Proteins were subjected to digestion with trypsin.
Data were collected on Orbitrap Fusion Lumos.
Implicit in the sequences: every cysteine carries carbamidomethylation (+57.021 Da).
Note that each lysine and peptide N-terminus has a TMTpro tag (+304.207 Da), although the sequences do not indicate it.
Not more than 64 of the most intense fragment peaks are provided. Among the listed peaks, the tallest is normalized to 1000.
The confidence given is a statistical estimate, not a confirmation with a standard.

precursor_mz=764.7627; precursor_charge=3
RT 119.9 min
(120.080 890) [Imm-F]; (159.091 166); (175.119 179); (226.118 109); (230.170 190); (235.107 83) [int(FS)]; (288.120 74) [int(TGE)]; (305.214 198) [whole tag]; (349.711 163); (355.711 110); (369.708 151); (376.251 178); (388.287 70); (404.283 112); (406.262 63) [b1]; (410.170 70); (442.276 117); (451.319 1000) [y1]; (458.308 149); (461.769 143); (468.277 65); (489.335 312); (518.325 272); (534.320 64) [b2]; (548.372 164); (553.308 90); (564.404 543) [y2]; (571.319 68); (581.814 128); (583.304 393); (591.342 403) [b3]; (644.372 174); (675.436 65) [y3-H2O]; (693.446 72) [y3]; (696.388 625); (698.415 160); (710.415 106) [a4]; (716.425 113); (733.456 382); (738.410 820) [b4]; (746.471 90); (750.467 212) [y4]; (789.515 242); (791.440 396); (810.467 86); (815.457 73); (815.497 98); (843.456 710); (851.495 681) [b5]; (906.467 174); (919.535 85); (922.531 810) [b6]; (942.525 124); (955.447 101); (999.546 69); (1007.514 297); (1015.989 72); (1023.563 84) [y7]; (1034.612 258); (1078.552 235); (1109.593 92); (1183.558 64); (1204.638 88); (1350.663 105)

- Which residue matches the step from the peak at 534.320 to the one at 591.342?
  The gap comes to 57.022. The residue that fits is glycine (G), residue mass 57.021.

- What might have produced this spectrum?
  TQGFLALFSGDTGEIK (0.99)

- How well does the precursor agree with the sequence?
  The m/z calculates to 764.7626, so the error is +0.2 ppm.

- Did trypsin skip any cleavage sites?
  None were missed.